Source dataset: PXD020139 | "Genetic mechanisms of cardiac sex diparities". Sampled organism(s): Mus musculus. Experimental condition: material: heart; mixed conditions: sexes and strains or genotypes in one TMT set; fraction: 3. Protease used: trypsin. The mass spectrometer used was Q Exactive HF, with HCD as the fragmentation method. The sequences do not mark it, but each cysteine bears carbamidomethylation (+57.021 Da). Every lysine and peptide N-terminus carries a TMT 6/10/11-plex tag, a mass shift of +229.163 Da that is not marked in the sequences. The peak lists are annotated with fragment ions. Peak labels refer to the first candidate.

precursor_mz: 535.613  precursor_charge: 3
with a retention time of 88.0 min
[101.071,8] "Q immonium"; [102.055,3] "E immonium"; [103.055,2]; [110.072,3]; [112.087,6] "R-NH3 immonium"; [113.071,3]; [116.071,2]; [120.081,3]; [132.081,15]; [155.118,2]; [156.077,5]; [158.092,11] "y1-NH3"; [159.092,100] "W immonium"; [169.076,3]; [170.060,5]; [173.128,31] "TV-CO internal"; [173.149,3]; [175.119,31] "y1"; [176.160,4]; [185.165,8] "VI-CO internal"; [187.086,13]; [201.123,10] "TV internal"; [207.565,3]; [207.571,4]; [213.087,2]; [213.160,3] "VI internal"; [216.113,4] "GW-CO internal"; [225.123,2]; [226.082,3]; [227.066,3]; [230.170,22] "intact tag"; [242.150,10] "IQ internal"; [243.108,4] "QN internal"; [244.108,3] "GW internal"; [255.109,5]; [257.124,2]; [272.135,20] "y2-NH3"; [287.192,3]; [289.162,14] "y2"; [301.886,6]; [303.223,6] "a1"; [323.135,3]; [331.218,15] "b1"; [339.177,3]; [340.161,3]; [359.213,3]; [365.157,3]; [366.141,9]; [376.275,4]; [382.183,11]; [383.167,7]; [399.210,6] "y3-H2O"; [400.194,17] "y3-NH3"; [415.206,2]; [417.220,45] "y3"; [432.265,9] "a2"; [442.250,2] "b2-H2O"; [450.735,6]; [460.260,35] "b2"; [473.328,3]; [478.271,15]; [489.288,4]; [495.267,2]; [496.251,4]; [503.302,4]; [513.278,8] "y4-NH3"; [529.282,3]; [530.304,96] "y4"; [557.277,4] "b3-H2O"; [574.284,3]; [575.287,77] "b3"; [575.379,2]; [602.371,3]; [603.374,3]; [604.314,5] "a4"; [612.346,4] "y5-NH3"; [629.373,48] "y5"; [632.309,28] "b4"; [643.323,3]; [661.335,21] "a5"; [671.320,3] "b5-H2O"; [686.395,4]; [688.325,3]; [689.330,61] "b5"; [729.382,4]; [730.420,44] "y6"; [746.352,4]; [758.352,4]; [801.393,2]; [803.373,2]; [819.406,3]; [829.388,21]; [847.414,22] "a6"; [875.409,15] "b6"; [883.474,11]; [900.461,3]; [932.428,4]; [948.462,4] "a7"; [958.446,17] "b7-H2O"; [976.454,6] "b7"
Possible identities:
1. TEN(+0.98)GGWTVIQNR | high, 99%
Modified residues: deamidation on N3
Bonds covered: 11 of 11
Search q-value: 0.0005
Protein match: Fibrinogen beta chain (Fgb, Q8K0E8)
Position in protein: 264-275
Taxon: Mus musculus
Order not shown by the fragments: none